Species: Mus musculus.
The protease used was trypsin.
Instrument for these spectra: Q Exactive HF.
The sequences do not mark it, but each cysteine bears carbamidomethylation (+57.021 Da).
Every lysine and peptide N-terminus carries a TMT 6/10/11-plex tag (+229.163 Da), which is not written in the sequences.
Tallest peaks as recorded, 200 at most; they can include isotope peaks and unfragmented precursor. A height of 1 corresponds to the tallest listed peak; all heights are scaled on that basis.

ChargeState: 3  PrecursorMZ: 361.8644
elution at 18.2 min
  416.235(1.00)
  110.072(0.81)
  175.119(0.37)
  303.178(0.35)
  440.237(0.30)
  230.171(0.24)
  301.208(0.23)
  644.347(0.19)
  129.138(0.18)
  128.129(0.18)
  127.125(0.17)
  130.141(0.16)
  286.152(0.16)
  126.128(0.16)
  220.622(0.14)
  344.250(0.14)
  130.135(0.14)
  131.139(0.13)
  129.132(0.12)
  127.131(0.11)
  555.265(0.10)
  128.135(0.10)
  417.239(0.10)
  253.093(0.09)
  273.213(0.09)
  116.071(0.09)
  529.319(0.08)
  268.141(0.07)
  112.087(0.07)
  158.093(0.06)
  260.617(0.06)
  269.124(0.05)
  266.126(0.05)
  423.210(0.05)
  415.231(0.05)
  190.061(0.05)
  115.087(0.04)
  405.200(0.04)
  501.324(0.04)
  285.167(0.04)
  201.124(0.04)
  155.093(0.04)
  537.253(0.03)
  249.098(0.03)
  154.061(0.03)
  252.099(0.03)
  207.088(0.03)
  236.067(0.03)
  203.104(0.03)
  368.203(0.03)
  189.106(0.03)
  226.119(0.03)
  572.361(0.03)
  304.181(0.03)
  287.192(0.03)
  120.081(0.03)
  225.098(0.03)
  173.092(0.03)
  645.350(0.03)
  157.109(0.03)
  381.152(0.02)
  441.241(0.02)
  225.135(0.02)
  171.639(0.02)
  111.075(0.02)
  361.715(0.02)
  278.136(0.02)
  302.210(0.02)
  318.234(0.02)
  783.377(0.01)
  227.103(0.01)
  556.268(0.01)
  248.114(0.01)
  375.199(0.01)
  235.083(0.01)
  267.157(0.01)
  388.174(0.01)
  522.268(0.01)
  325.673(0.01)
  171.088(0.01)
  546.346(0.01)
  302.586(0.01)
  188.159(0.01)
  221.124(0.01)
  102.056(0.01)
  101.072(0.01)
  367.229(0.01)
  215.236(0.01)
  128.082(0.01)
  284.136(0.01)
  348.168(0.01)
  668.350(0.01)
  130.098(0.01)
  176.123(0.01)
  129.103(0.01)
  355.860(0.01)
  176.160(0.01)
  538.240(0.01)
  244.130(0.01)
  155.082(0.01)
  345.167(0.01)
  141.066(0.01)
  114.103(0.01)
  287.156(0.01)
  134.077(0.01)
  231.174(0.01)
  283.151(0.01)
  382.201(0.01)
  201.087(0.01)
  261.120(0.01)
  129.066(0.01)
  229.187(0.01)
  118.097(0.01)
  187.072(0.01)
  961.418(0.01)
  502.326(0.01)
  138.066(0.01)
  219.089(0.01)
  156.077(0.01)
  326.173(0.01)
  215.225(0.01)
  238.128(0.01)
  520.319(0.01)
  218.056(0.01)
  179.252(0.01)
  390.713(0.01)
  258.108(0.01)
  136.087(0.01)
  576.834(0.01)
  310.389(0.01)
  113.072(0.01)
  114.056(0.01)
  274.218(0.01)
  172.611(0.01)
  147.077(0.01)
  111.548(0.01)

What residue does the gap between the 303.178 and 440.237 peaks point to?
gap=137.059; residue=histidine (H); residue mass=137.059

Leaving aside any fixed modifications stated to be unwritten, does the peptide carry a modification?
Modifications to report: none.

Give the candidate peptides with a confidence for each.
ADLDHQR
Certainty: 99%

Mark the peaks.
175.119 [y1+], 303.178 [y2+], 440.237 [y3+], 220.622 [y3++], 555.265 [y4+], 278.136 [y4++], 668.350 [y5+], 783.377 [y6+], 301.208 [b1+], 416.235 [b2+], 529.319 [b3+], 644.347 [b4+], 157.109 [y1-H2O+], 158.093 [y1-NH3+], 285.167 [y2-H2O+], 286.152 [y2-NH3+], 423.210 [y3-NH3+], 537.253 [y4-H2O+], 538.240 [y4-NH3+], 325.673 [y5-H2O++], 382.201 [b5-H2O++], 273.213 [a1+], 501.324 [a3+], 355.860 [precursor-H2O+++], 225.098 [internal DH-CO], 238.128 [internal HQ-CO], 253.093 [internal DH], 266.126 [internal HQ], 381.152 [internal DHQ], 101.072 [immonium Q], 110.072 [immonium H], 112.087 [immonium R-NH3], 230.171 [intact tag], 126.128 [tag reporter], 127.125 [tag reporter], 127.131 [tag reporter], 128.129 [tag reporter], 128.135 [tag reporter], 129.132 [tag reporter], 129.138 [tag reporter], 130.135 [tag reporter], 130.141 [tag reporter], 131.139 [tag reporter], 111.075 [immonium H iso1], 176.123 [y1+ iso1], 221.124 [y3++ iso1], 231.174 [intact tag iso1], 274.218 [a1+ iso1], 287.156 [y2-NH3+ iso1], 302.210 [b1+ iso1], 304.181 [y2+ iso1], 326.173 [y5-H2O++ iso1], 417.239 [b2+ iso1], 441.241 [y3+ iso1], 502.326 [a3+ iso1], 556.268 [y4+ iso1], 645.350 [b4+ iso1]

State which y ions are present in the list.
y1, y2, y3, y4, y5 and y6.

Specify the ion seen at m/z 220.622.
m/z 220.622 represents y3++, namely the last 3 residues (HQR), charge 2+.

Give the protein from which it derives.
Ras-related protein R-Ras2 (Rras2, P62071), residues 129 to 135.

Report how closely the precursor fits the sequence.
Taking 361.8630 as the calculated m/z, the error equals +3.9 ppm.